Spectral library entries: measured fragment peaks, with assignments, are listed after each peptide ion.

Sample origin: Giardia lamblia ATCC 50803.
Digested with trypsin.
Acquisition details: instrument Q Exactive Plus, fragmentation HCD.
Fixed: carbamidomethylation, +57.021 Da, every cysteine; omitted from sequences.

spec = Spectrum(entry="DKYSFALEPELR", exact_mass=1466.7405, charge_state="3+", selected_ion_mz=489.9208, ions=[(102.055,3271,"Imm-E"),(103.076,1245),(104.053,668),(110.071,911),(120.081,6021,"Imm-F"),(129.102,2734),(130.086,919),(133.043,621),(133.086,1093),(136.076,3342,"Imm-Y"),(143.118,979),(147.101,711),(147.113,1758),(157.134,3235,"internal-AL-CO"),(171.113,607),(173.129,1021),(175.119,3286,"y1"),(179.048,792),(181.098,695),(183.114,927),(183.149,578),(185.129,1239,"internal-AL"),(185.165,655),(187.144,758),(199.109,553),(199.180,1766),(200.139,616),(201.124,1962),(209.093,814),(211.109,545),(215.139,1058,"internal-LE-CO"),(227.176,947),(228.134,1127),(229.119,652),(229.156,1180),(235.107,556,"internal-SF"),(242.150,589),(243.134,1009,"internal-LE"),(253.129,952),(257.653,3638,"y4++"),(260.197,780),(288.203,3828,"y2"),(343.161,928),(411.166,670),(411.224,558,"internal-ALEP"),(417.249,1162,"y3"),(497.271,582,"y4-NH3"),(514.298,10000,"y4"),(521.309,1356),(522.312,1429),(625.333,1141,"y5-H2O"),(635.393,648),(638.291,736),(641.292,764,"b5"),(643.342,1768,"y5"),(694.316,771,"b6-H2O"),(712.330,2225,"b6"),(731.316,589),(749.424,678),(750.422,1514),(756.426,750,"y6"),(794.424,2122),(825.412,765,"b7"),(864.465,1609)])
Assignment confidence: confident, 99%

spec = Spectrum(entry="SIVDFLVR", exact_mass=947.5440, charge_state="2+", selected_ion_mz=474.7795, ions=[(69.071,266),(70.066,1582),(72.081,3076,"Imm-V"),(74.061,417),(84.045,350),(84.081,616),(86.097,8330,"Imm-L/I"),(87.056,467),(97.065,774),(99.044,378),(101.060,454),(101.071,281),(102.055,359),(104.053,350),(109.065,539),(111.081,253),(113.060,267),(115.076,408),(120.081,2034,"Imm-F"),(123.081,840),(125.060,262),(129.102,504),(130.050,400),(132.102,241),(136.076,881),(137.096,308),(139.075,523),(141.091,267),(143.117,312),(147.076,958),(147.112,485),(150.058,286),(153.054,251),(153.091,296),(155.070,252),(165.091,281),(169.086,1302),(173.128,10000,"a2"),(175.119,1163,"y1"),(181.085,286),(183.101,380),(185.081,331),(185.165,312),(187.110,363,"internal-VD-CO"),(195.101,353),(197.080,503),(197.131,477),(201.123,3352,"b2"),(211.096,260),(215.102,265,"internal-VD"),(215.139,399),(227.127,272),(231.098,266),(249.109,7290),(255.122,284),(267.120,396),(274.187,265,"y2"),(277.118,417),(288.202,309),(376.186,241,"internal-DFL"),(387.271,355,"y3"),(534.340,2085,"y4"),(649.366,2296,"y5"),(748.434,4019,"y6")])
Assignment confidence: confident, 99%

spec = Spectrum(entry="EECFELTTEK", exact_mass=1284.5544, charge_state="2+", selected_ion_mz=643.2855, ions=[(101.071,2062),(102.055,3831,"a1"),(110.071,2588),(120.081,8369,"Imm-F"),(126.055,7310),(129.066,1249),(129.102,7534,"y1-H2O"),(130.086,1892,"y1-NH3"),(133.043,10000,"Imm-C(cam)"),(136.076,9902),(138.055,2207),(141.066,2854),(147.113,4402,"y1"),(152.071,5195),(157.134,2144),(159.076,1609),(168.065,1423),(173.092,1790),(173.128,1536),(175.119,3831),(185.165,1209),(187.145,1272),(189.088,1284),(195.076,1443),(197.128,1238),(199.071,1251),(201.123,1808),(204.087,4294),(213.087,2476),(215.139,2544),(217.081,1680),(228.134,1757),(231.097,4717,"a2"),(241.082,2744,"b2-H2O"),(249.159,2529),(258.143,1482,"y2-H2O"),(259.091,1702,"b2"),(265.154,5127),(276.157,1451,"y2"),(277.118,1681),(280.110,2212),(288.202,1140),(293.150,1377),(360.141,1582),(377.203,3096,"y3"),(400.231,1974),(401.112,7300,"b3-H2O"),(417.245,1122),(437.149,1505,"internal-ECF"),(478.252,5054,"y4"),(591.337,4766,"y5"),(625.290,1348),(690.343,2651),(702.366,1619,"y6-H2O"),(720.377,5620,"y6"),(753.402,1296),(754.399,1403),(813.314,1322),(821.381,2357),(867.448,5420,"y7"),(993.430,8105),(1027.480,2827,"y8"),(1045.509,1484),(1172.490,1843)])
Assignment confidence: confident, 99%

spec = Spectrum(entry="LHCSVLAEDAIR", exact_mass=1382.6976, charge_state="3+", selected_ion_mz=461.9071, ions=[(101.071,4097),(102.055,2917,"Imm-E"),(104.053,1249),(110.072,4412,"Imm-H"),(120.081,10000),(129.066,1409),(129.102,6870),(130.086,2133),(131.081,1284),(136.076,5483),(143.118,7959),(145.097,1530),(147.113,4917),(157.134,2554),(158.092,1109,"y1-NH3"),(159.076,1129),(169.134,1902),(171.113,3652),(173.092,3206),(173.128,2754),(175.119,5986,"y1"),(185.129,1207),(185.165,3215),(187.143,2371),(197.129,2634),(199.180,2161),(201.087,1418),(201.123,3069),(213.159,1166),(215.139,1252),(219.150,1262),(229.118,1394),(230.114,1597),(251.150,2468,"b2"),(260.196,1733),(272.172,4355),(285.148,1698),(288.203,1257,"y2"),(325.185,1190),(350.187,3347),(359.029,7612),(359.240,2844,"y3"),(388.219,3279),(411.183,1658,"b3"),(425.242,1091),(426.240,1384),(429.089,4124),(448.255,1205),(474.268,3853,"y4"),(498.208,1172,"b4"),(503.243,2383),(554.289,1108),(567.361,2452),(569.286,1317,"a5"),(579.271,1935,"b5-H2O"),(597.279,2849,"b5"),(602.315,1490),(603.311,5469,"y5"),(612.795,1578),(674.347,5181,"y6"),(699.368,8955),(710.365,2179,"b6"),(787.426,1404,"y7"),(812.453,1335)])
Assignment confidence: confident, 99%

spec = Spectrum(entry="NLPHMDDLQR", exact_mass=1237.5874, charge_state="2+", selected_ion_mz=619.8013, ions=[(86.097,10000,"Imm-L/I"),(87.056,1052,"a1"),(101.071,914,"Imm-Q"),(102.055,889),(104.053,845,"Imm-M"),(110.072,1520,"Imm-H"),(120.081,1420),(129.102,2251),(130.086,795),(131.118,524),(133.043,984),(133.061,1025),(136.076,2234),(141.102,549),(143.118,471),(147.113,1642),(157.134,473),(166.062,525),(169.097,452),(169.134,646),(171.076,672),(173.092,757),(173.128,1322),(175.119,1588,"y1"),(181.060,610),(183.113,789),(185.129,472),(186.124,533),(197.129,515),(200.139,4060,"a2"),(201.087,452),(201.123,1096),(215.139,1018),(216.098,449),(217.136,554),(228.135,992,"b2"),(232.111,1562),(235.120,2308,"internal-PH"),(242.150,485,"internal-LQ"),(243.133,2343),(244.165,1105),(245.132,687),(246.129,504),(262.085,748),(263.139,989),(264.101,1611),(338.209,649),(356.219,1294),(416.261,794,"y3"),(457.711,3049,"y7++"),(462.704,991),(490.300,670),(506.238,4617,"y8++"),(531.287,452,"y4"),(570.201,558),(610.283,457),(610.788,589),(611.289,692,"p-NH3++"),(646.316,751,"y5"),(777.356,2268,"y6"),(846.475,551),(914.410,819,"y7"),(975.512,639),(1011.468,2308,"y8")])
Assignment confidence: confident, 99%